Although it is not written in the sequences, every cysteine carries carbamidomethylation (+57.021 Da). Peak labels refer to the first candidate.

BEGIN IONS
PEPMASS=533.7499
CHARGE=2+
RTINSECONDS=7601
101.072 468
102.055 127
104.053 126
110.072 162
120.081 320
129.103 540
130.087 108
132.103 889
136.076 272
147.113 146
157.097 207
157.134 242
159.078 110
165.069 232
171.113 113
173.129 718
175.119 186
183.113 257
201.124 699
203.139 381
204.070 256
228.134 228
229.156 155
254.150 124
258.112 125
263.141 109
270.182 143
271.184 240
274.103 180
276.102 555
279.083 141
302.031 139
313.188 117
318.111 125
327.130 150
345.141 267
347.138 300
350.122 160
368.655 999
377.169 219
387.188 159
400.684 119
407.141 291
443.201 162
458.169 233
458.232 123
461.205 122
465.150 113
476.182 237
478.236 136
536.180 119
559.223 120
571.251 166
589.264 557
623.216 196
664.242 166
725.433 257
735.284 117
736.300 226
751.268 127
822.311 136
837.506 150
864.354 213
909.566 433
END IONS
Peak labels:
y1 132.103
y2 203.139
y4 478.236
b2 201.124
b4 387.188
b5 458.232
b6 589.264
b7 736.300
b8 864.354
y3-H2O 313.188
y4-NH3 461.205
b2-H2O 183.113
b3-H2O 254.150
b6-H2O 571.251
a2 173.129
int. SAD 274.103
int. DAM 318.111
int. SADA 345.141
int. M[Oxidation]QA 347.138
int. AMM[Oxidation] 350.122
int. MM[Oxidation]Q 407.141
int. DAMM[Oxidation] 465.150
immonium Q 101.072
immonium M 104.053
Suggested sequence: ISADAMM[Oxidation]QAL (98%)
PTMs: oxidation on M7; Theoretical neutral mass: 1065.4835 Da; Precursor mass error: +1.7 ppm; Share of listed intensity explained: 44%; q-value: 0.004; Protein's organism: Homo sapiens; Order not fixed by the main ion series: I1-S2, A3-D4

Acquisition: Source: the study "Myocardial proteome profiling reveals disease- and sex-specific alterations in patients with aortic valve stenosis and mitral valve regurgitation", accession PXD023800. The sample originates from Homo sapiens. The sample: run type: pooled QC; method: Q Exactive HF-X, label-free data-dependent acquisition, unfractionated. The proteins had been digested by trypsin. Method used for fragmentation: HCD.